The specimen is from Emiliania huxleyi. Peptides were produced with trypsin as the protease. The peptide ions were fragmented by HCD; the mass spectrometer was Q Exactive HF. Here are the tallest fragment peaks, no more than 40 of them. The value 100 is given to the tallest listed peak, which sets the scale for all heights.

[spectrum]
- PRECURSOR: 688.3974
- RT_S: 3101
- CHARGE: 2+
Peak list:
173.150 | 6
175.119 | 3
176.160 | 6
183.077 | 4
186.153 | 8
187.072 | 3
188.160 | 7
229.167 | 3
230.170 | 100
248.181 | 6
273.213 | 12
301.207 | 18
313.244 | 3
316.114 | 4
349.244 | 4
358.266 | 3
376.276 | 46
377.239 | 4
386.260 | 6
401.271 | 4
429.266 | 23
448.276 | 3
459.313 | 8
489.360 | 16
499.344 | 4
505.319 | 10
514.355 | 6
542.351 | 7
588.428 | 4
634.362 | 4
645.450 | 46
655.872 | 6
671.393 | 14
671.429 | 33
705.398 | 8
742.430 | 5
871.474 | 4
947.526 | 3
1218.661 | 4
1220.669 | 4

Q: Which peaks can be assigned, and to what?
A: 230.17 [whole tag], 376.28 [y(1)], 429.27 [b(2)], 301.21 [b(1)], 671.39 [b(4)], 273.21 [a(1)], 505.32 [y(2)], 705.40 [y(4)], 542.35 [b(3)], 514.36 [a(3)], 742.43 [b(5)], 634.36 [y(3)], 871.47 [b(6)], 401.27 [a(2)], 947.53 [y(6)], 358.27 [y(1)-H2O]

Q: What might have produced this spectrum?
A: {"(tmt)-AQLEAEEK(tmt)": 0.99}

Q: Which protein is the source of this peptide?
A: WW domain-containing protein (EMIHUDRAFT_434731, R1EZE6), residues 200 to 207 (not unique: other genes encoding it, 1).